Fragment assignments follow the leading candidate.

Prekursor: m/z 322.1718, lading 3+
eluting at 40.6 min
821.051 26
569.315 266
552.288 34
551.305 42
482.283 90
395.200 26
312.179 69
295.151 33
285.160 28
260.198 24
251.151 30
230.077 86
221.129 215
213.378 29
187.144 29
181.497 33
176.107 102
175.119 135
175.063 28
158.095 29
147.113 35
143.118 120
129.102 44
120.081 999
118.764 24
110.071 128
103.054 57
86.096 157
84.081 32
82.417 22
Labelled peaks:
m/z 175.119: y(1)
m/z 312.179: y(2)
m/z 482.283: y(4)
m/z 569.315: y(5)
m/z 285.160: y(5)^2+
m/z 158.095: y(1)-NH3
m/z 295.151: y(2)-NH3
m/z 551.305: y(5)-H2O
m/z 552.288: y(5)-NH3
m/z 221.129: a(2)
m/z 251.151: int. LH
m/z 86.096: immonium L/I
m/z 110.071: immonium H
m/z 120.081: immonium F
ID: FTFSGLHR [very high]
Modified residues: none | Theoretical neutral mass: 963.4926 Da | Matched intensity: 76% | Backbone bonds with an ion: 4 of 7 | Protein match: DUF6827 domain-containing protein (TGME49_306650, S8G6Z4) | Species: Toxoplasma gondii | Residues whose order the peaks leave open: F1-F3, G5-L6

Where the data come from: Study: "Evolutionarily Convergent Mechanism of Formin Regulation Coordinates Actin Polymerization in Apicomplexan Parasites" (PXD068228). Sample origin: Toxoplasma gondii ME49. Conditions of this sample: strain: ME49; extract: in-gel tryptic digest. Peptides were generated by digestion with trypsin. Acquired on Orbitrap Eclipse.